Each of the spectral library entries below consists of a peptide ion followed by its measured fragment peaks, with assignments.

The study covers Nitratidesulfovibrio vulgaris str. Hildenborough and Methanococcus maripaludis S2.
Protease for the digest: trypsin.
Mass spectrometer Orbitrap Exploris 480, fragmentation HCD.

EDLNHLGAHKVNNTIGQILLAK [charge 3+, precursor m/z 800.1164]
110.0717 / 33 = immonium H
129.1027 / 100 = y1-H2O
130.0867 / 25 = y1-NH3
136.0760 / 20
147.1134 / 65 = y1
175.1194 / 21
200.1417 / 18 = y2-H2O
218.1511 / 89 = y2
245.0778 / 16 = b2
272.1721 / 18
331.2356 / 55 = y3
444.3243 / 35 = y4
513.2930 / 24
549.2832 / 16 = b10-H2O++
558.2870 / 37 = b10++
577.8149 / 35
578.3173 / 41
581.2716 / 17 = a5
598.8173 / 24 = b11-H2O++
599.3093 / 17 = b11-NH3++
607.8222 / 31 = b11++
609.2602 / 30 = b5
634.3602 / 17
634.8565 / 24
654.3885 / 17
706.4474 / 16 = y13++
718.7565 / 16 = y20+++
722.3524 / 33 = b6
742.4907 / 44 = y7
767.9210 / 25
772.3953 / 22 = b14++
788.4413 / 23
790.9476 / 38
794.1173 / 76 = prec-H2O+++
795.4042 / 20
828.9310 / 15 = b15++
838.9965 / 48 = y16++
855.5821 / 28 = y8
895.5456 / 36 = y17++
912.4839 / 37
912.9553 / 18 = b17-NH3++
913.4753 / 19
921.4705 / 42 = b17++
956.6321 / 17 = y9
964.0582 / 23 = y18++
964.5717 / 19
969.0103 / 15 = b18-H2O++
969.4992 / 25 = b18-NH3++
978.0129 / 39 = b18++
987.4634 / 17 = b9
1025.5624 / 16 = b19-H2O++
1026.0227 / 15
1026.5690 / 18
1034.5587 / 33 = b19++
1070.6782 / 17 = y10
1126.6381 / 15 = y21-NH3++
1154.6239 / 49
1155.6216 / 52
1184.7034 / 41 = y11
1267.7092 / 30
1268.6987 / 39
1283.7734 / 23 = y12
1381.7985 / 29
1452.8329 / 19
Match probability: 0.99